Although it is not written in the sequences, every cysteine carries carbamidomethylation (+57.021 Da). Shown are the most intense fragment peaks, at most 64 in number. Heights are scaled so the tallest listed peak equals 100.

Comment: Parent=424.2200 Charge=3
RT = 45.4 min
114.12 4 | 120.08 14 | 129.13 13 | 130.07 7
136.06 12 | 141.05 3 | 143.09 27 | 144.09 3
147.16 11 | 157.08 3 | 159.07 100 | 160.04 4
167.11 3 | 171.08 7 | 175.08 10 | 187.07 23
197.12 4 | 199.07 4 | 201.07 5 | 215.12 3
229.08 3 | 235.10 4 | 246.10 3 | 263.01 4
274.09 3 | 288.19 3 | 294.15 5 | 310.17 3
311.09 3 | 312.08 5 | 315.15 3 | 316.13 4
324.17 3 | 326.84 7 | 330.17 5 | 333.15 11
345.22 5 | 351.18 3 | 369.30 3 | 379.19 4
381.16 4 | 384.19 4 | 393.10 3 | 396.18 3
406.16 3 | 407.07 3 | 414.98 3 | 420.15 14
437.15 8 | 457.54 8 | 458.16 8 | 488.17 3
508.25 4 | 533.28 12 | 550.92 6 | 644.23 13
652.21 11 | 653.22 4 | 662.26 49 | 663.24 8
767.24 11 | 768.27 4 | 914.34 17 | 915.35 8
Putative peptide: AVSVFDSKFDR (confident)
Modifications: none | Monoisotopic mass: 1269.6354 Da | Precursor mass error: +2.2 ppm | Intensity explained: 26% | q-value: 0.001 | Protein match: Vinculin (A0A913WQC0) | Position in protein: 265-275 | Precursor neutral mass: 1269.638 Da
Ion assignments: 120.08: immonium F; 143.09: a2; 157.08: y1-H2O; 171.08: b2; 175.08: y1; 310.17: b6^2; 384.19: y6^2; 420.15: y3-NH3; 437.15: y3; 652.21: y5; 653.22: y5 13C; 767.24: y6; 768.27: y6 13C; 914.34: y7; 915.35: y7 13C

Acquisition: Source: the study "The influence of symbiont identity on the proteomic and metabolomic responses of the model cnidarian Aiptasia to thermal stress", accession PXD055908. Origin (species): Exaiptasia diaphana. Conditions of this sample: material: host tissue fraction (symbionts removed). Proteins were subjected to digestion with trypsin. Instrument and fragmentation method: Orbitrap Fusion Lumos, HCD. MS2 resolution: low (0.5 m/z tolerance).